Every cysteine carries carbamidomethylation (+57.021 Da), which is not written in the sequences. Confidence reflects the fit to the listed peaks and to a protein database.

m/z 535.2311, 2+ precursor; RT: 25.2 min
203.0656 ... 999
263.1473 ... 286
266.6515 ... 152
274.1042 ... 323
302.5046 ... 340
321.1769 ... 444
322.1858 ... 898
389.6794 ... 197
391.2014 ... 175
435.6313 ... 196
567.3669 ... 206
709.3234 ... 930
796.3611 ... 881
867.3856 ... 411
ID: SDASGTNDFR - highly likely, 90%
Modified residues: none; Chemical formula: C42H64N14O19; Explained intensity: 72%; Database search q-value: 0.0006; Protein: Peroxidasin homolog (PXDN, Q92626); Precursor neutral mass: 1068.448 Da
Assigned peaks:
  203.0656 b2
  274.1042 b3
  322.1858 y2
  389.6794 y7-H2O++
  709.3234 y6
  796.3611 y7
  867.3856 y8

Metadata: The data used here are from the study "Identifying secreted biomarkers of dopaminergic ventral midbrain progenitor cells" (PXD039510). Species: Homo sapiens. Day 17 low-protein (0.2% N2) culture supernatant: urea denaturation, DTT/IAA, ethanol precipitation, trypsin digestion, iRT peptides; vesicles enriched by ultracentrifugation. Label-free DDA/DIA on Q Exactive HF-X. Sample conditions: method: label-free LC-MS/MS, Q Exactive HF-X. The protease here was trypsin. Peptide fragmentation: HCD.